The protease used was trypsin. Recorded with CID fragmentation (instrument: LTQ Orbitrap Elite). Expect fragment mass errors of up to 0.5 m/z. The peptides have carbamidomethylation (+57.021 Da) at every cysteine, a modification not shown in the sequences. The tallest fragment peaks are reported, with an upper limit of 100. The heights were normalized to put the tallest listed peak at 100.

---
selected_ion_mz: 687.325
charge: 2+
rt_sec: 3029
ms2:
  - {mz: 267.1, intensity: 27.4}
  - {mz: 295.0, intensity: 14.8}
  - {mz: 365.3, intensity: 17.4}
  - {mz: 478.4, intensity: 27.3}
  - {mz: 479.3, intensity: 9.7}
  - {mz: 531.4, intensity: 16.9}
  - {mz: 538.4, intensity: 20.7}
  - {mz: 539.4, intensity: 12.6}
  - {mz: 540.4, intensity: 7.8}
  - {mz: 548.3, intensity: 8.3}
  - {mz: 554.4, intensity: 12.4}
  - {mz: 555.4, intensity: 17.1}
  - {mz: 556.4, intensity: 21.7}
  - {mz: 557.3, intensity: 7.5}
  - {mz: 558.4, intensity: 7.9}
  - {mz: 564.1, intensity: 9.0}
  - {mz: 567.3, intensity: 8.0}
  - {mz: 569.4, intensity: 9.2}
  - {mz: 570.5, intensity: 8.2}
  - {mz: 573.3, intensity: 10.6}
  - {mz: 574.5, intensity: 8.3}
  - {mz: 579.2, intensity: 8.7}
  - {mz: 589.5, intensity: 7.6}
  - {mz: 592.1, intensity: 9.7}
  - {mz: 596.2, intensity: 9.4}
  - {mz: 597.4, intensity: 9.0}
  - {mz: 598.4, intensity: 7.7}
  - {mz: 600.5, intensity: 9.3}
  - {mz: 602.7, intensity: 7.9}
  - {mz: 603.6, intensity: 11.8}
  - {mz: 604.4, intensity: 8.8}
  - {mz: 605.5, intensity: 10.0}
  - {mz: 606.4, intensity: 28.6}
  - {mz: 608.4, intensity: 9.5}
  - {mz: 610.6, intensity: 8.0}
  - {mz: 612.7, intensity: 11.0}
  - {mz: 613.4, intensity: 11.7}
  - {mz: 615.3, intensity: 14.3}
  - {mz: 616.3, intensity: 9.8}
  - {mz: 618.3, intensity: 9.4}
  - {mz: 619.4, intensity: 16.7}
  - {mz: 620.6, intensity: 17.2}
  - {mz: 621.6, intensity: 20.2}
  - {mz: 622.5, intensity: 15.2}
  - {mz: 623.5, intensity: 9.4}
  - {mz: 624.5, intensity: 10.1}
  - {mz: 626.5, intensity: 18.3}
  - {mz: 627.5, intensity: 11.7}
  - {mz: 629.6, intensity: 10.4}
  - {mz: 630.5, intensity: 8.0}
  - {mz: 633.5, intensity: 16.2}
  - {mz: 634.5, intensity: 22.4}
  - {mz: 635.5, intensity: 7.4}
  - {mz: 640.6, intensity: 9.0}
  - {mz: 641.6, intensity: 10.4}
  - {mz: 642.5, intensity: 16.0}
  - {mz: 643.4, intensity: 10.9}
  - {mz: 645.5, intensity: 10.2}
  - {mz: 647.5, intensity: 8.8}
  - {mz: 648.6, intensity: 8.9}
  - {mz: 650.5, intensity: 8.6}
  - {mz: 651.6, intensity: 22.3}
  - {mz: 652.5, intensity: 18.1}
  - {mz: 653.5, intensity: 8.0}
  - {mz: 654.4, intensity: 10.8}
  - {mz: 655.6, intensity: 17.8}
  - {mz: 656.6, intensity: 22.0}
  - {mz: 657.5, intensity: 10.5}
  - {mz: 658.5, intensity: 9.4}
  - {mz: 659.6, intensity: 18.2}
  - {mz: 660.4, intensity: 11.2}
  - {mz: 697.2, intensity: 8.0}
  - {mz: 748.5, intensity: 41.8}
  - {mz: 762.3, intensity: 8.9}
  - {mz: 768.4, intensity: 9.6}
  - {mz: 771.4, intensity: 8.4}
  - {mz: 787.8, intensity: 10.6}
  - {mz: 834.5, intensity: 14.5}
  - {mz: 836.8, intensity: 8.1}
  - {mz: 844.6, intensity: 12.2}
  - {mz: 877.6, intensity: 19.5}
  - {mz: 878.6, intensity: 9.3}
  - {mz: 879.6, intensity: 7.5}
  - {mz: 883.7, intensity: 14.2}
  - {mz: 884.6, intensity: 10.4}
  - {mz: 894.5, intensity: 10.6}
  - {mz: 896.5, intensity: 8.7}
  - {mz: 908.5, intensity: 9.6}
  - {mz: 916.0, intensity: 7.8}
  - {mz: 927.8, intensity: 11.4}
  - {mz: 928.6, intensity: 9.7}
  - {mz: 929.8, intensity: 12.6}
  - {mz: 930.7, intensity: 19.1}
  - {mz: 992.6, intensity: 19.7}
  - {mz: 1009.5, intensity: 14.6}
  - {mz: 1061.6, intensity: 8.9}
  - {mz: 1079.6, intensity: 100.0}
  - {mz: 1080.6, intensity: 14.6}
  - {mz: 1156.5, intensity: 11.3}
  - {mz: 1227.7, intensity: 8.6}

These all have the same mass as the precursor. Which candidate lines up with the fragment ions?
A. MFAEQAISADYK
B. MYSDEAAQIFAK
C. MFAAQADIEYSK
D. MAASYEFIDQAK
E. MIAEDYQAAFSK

It's B: MYSDEAAQIFAK. The number of matched b and y ions is 5 for A, 17 for B, 4 for C, 5 for D and 4 for E.

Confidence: firm, 99%
Assigned peaks:
1079.6 → y10
748.5 → y7
606.4 → y5
267.1 → a2
478.4 → y4
992.6 → y9
877.6 → y8
365.3 → y3
1080.6 → y10+i
1009.5 → b9
1156.5 → b10
768.4 → b7
608.4 → b5-H2O
878.6 → y8+i
1061.6 → y10-H2O
896.5 → b8
697.2 → b6
589.5 → y5-NH3